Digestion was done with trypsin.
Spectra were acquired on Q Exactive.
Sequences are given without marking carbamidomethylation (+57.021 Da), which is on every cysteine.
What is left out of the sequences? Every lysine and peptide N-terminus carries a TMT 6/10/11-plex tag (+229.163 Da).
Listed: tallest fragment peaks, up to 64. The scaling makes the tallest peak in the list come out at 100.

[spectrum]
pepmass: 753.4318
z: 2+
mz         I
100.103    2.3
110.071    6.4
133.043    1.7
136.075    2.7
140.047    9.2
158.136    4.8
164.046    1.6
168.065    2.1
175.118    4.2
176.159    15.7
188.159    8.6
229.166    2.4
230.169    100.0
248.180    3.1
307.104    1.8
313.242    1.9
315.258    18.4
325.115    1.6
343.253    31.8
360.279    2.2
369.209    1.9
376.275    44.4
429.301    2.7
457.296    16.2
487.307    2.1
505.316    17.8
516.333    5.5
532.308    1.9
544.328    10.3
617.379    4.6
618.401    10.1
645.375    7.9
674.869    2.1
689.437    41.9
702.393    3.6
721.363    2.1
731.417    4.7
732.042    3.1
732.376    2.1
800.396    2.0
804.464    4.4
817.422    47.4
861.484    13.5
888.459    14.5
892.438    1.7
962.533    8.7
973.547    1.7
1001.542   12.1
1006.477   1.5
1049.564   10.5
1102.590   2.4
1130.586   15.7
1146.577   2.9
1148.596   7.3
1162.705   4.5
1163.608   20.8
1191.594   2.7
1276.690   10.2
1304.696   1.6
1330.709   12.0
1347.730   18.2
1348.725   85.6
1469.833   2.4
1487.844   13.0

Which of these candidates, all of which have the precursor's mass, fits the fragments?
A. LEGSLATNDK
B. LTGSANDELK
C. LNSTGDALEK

Candidate C: LNSTGDALEK. Match counts for b and y ions: 4 for A, 6 for B and 18 for C.

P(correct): 0.99
Assignments:
230.169,intact tag
315.258,a1
343.253,b1
376.275,y1
429.301,a2
457.296,b2
487.307,y2-18
505.316,y2
516.333,a3
544.328,b3
617.379,a4
618.401,y3
645.375,b4
689.437,y4
702.393,b5
800.396,b6-17
804.464,y5
817.422,b6
861.484,y6
888.459,b7
962.533,y7
973.547,a8
1001.542,b8
1049.564,y8
1102.590,a9
1130.586,b9
1146.577,y9-17
1163.608,y9